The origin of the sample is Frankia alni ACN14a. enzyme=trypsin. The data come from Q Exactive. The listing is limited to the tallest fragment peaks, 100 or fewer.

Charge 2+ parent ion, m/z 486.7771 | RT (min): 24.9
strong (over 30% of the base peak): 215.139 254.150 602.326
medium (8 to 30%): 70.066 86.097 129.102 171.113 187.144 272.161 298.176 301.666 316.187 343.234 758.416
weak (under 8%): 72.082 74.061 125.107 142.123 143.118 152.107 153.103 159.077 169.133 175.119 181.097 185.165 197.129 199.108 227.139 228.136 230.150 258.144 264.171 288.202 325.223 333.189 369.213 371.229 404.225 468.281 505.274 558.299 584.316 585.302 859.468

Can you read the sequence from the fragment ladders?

Charge 2+ and m/z 486.7771 put the neutral mass of the precursor at 971.540 Da.

y ladder (C-terminus first), start = water + proton (19.018):
y1 175.119: +156.101 = R
y3 333.189: +158.070 = a gap that may be A + S, or G + T (this step gives no order)
y4 404.225: +71.036 = A
y5 505.274: +101.049 = T
y6 602.326: +97.052 = P
y? 758.416: +156.090 = a gap that may be R, or G + V (this step gives no order)
y? 859.468: +101.052 = T
Delta (MH+ - last y): 113.08 = L/I

b fragments, read from the N-terminus, starting with one proton (1.007):
b2 215.139: +214.132 = a gap that may be L/I + T (this step gives no order)
b3 272.161: +57.022 = G
b4 371.229: +99.068 = V
b5 468.281: +97.052 = P

What the steps support is LTGVPTA[gap 158.070]R; they leave the rest open. Read L as L or I.

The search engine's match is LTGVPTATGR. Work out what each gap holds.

The gap of 158.070 is TG, calculated 158.069.
The whole peptide comes to 971.540 Da, against 971.540 measured.

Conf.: 0.99
Matched peaks: b2 = 215.14, y6 = 602.33, b3-H2O = 254.15, imm L/I = 86.10, a4 = 343.23, y8 = 758.42, y6++ = 301.67, b3 = 272.16, a2 = 187.14, PT-CO internal = 171.11, imm P = 70.07, VPT internal = 298.18, imm V = 72.08, b2-H2O = 197.13, PT internal = 199.11, b5 = 468.28, PT-H2O internal = 181.10, y6-NH3 = 585.30, y1 = 175.12, y5 = 505.27, TGV internal = 258.14, y6-H2O = 584.32, y9 = 859.47, y4 = 404.23, b4 = 371.23, VPTA internal = 369.21, imm T = 74.06, y3 = 333.19, TG internal = 159.08